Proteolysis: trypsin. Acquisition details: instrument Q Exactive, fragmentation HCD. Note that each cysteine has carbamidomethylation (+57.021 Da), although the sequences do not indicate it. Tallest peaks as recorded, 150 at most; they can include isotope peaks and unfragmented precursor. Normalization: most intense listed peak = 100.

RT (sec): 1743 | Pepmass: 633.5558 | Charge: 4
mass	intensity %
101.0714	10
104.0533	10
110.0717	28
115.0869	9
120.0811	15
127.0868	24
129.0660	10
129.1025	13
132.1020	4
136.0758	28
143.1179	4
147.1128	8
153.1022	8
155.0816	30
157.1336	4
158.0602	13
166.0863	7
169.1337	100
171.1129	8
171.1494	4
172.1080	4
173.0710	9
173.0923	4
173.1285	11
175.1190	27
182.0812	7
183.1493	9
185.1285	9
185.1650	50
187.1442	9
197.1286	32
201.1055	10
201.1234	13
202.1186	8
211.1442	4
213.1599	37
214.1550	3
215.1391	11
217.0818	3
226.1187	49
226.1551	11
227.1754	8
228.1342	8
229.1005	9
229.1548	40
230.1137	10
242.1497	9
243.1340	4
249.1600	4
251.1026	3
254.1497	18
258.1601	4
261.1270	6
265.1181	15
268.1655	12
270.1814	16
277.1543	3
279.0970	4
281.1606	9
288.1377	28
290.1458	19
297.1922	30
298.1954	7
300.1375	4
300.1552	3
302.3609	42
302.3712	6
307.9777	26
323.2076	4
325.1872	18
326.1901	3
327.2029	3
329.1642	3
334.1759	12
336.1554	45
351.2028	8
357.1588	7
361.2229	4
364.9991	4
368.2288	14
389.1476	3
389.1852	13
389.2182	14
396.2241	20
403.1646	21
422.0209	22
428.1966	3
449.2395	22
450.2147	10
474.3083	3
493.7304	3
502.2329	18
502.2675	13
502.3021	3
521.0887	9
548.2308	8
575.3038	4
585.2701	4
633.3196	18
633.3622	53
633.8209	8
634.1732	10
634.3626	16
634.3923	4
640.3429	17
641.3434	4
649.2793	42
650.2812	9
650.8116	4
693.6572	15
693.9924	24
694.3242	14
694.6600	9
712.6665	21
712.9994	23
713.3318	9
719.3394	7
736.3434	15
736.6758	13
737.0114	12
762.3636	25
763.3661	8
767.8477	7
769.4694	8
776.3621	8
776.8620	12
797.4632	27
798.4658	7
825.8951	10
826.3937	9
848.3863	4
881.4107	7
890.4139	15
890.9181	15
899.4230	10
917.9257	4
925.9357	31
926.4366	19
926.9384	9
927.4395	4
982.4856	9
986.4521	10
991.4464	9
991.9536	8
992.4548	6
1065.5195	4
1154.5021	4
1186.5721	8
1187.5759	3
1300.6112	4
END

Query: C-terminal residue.
It is arginine (R).

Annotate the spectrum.
101.0714 = a2, 104.0533 = imm. M, 110.0717 = imm. H, 129.0660 = b2, 175.1190 = y1, 226.1187 = b3, 228.1342 = internal-VAG, 254.1497 = internal-GPV, 268.1655 = internal-PVA, 290.1458 = y2, 297.1922 = a4, 298.1954 = a4 isotope, 300.1375 = internal-PMA, 300.1552 = internal-AEV, 325.1872 = b4, 326.1901 = b4 isotope, 357.1588 = internal-AGPM, 368.2288 = a5, 396.2241 = b5, 450.2147 = y7 2+, 493.7304 = y8 2+, 548.2308 = y4, 585.2701 = y10-NH3 2+, 649.2793 = y5, 650.2812 = y5 isotope, 650.8116 = y11 2+, 693.6572 = y18 3+, 693.9924 = y18 3+ isotope, 694.3242 = y18 3+ 2nd isotope, 694.6600 = y18 3+ 3rd isotope, 712.6665 = y19 3+, 712.9994 = y19 3+ isotope, 713.3318 = y19 3+ 2nd isotope, 719.3394 = y12 2+, 736.3434 = y20 3+, 736.6758 = y20 3+ isotope, 737.0114 = y20 3+ 2nd isotope, 762.3636 = y6, 763.3661 = y6 isotope, 767.8477 = y13-NH3 2+, 776.3621 = y13 2+, 776.8620 = y13 2+ isotope, 825.8951 = y14 2+, 826.3937 = y14 2+ isotope, 881.4107 = b10, 890.4139 = y15 2+, 890.9181 = y15 2+ isotope, 899.4230 = y7, 925.9357 = y16 2+, 926.4366 = y16 2+ isotope, 926.9384 = y16 2+ 2nd isotope, 927.4395 = y16 2+ 3rd isotope, 986.4521 = y8, 991.4464 = y17 2+, 991.9536 = y17 2+ isotope, 992.4548 = y17 2+ 2nd isotope, 1186.5721 = y10, 1187.5759 = y10 isotope, 1300.6112 = y11

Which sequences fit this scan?
AGPVAGPMAEVNHNSLSHLTEEDR [99%]

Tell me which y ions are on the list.
y1, y2, y4, y5, y6, y7, y8, y10, y11, y12, y13, y14, y15, y16, y17, y18, y19 and y20.